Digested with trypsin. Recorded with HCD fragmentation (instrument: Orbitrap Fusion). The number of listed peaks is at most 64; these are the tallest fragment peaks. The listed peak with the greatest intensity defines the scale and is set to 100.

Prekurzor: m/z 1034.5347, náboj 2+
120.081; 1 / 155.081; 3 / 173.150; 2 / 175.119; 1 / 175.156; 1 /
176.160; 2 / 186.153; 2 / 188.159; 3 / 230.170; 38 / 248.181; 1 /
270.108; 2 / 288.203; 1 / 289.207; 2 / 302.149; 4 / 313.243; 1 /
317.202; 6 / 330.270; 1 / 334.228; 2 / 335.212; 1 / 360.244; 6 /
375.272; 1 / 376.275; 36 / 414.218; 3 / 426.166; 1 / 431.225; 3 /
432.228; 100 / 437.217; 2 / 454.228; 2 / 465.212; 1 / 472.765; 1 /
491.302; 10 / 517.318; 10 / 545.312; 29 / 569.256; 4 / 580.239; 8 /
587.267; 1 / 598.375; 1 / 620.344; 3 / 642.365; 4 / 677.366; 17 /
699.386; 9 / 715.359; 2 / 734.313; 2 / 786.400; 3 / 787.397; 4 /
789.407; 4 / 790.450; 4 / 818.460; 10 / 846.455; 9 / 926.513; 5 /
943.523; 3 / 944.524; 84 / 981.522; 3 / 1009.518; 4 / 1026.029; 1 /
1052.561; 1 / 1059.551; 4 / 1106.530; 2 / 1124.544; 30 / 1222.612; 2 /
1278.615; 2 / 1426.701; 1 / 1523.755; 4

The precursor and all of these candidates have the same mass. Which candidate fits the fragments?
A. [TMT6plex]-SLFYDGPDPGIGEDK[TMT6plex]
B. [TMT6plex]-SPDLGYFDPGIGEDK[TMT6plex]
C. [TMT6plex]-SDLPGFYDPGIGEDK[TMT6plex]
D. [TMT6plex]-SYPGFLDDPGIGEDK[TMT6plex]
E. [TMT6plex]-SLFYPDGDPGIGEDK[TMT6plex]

Selected: C, [TMT6plex]-SDLPGFYDPGIGEDK[TMT6plex]. Match counts for b and y ions: 12 for A, 15 for B, 20 for C, 12 for D and 12 for E.

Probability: 99%
Fragment ions:
120.081: F immonium
155.081: internal PG
230.170: tag ion
270.108: internal DPG
289.207: a1
302.149: internal PGF
317.202: b1
376.275: y1
414.218: b2-H2O
426.166: internal FYD
432.228: b2
454.228: internal PGIGE
465.212: internal PGFY
472.765: y7^2
491.302: y2
517.318: a3
545.312: b3
569.256: internal PGIGED
580.239: internal PGFYD
620.344: y3
642.365: b4
677.366: y4
699.386: b5
790.450: y5
818.460: a6
846.455: b6
926.513: y7-H2O
944.524: y7
981.522: a7
1009.518: b7
1026.029: p-NH3^2
1059.551: y8
1106.530: b8-H2O
1124.544: b8
1222.612: y9
1278.615: b10
1426.701: y11
1523.755: y12